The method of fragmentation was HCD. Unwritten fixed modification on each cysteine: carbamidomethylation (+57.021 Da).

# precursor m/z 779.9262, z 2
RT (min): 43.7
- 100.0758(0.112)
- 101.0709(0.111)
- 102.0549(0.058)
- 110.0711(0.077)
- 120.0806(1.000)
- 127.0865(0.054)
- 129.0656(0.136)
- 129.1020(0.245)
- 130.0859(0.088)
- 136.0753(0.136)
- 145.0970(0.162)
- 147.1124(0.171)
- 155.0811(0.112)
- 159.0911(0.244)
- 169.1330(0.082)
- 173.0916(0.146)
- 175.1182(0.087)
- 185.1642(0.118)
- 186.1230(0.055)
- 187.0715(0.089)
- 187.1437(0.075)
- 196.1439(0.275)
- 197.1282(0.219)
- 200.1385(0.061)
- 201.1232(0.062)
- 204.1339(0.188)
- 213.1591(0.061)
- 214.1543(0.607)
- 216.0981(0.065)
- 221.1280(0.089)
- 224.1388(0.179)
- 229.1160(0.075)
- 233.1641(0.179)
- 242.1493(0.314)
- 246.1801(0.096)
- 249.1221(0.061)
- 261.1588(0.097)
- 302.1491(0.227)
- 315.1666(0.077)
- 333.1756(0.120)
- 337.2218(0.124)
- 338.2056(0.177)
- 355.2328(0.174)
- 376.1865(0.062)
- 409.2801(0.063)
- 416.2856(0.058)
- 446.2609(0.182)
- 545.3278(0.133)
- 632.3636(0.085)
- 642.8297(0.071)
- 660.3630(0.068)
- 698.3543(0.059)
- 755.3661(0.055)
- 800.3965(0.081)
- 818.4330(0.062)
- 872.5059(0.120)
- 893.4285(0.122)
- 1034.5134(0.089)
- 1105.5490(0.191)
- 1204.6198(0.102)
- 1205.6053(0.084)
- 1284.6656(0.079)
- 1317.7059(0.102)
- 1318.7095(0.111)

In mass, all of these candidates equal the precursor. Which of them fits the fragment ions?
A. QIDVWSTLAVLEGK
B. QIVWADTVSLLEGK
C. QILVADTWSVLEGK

The answer is QILVADTWSVLEGK, option C. Matched b and y ions stand at 7 for A, 6 for B and 13 for C.

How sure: 99%
What each peak is: a1 at 101.0709; Imm-E at 102.0549; y1-18 at 129.1020; y1-17 at 130.0859; y1 at 147.1124; Imm-W at 159.0911; y2-18 at 186.1230; y2 at 204.1339; a2 at 214.1543; b2-18 at 224.1388; b2 at 242.1493; y3-18 at 315.1666; y3 at 333.1756; b3-18 at 337.2218; b3-17 at 338.2056; b3 at 355.2328; y4 at 446.2609; y5 at 545.3278; y6 at 632.3636; y7 at 818.4330; y9 at 1034.5134; y10 at 1105.5490; y11 at 1204.6198; y12 at 1317.7059; y12 13C at 1318.7095